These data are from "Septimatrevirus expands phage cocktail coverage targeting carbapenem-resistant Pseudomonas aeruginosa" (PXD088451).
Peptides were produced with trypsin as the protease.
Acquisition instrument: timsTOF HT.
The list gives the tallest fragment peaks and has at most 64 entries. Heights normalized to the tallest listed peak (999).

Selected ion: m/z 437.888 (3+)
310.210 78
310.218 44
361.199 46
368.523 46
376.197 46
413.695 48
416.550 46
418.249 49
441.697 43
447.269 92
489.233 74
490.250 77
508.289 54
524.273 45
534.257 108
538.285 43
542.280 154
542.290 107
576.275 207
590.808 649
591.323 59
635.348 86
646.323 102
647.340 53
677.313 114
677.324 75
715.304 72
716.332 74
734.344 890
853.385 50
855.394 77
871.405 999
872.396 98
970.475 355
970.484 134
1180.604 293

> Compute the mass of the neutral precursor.
1310.642 Da, calculated as (m/z − 1.00728) × 3.

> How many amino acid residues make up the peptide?
It has 12 residues.

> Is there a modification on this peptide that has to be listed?
The answer is no.

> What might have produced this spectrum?
MPLVHGTSNEAR, probability 99%

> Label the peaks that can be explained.
871.405  y8
734.344  y7
590.808  y11^2
970.475  y9
1180.604  y11
576.275  y5
542.280  y10^2
447.269  internal-PLVH
677.324  y6
716.332  y7-H2O
853.385  y8-H2O

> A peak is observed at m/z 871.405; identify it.
The signal at m/z 871.405 is annotated y8: the last 8 residues (HGTSNEAR), charge 1+.

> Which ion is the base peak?
m/z 871.405 represents y8, namely the last 8 residues (HGTSNEAR), charge 1+.

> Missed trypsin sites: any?
Zero missed sites.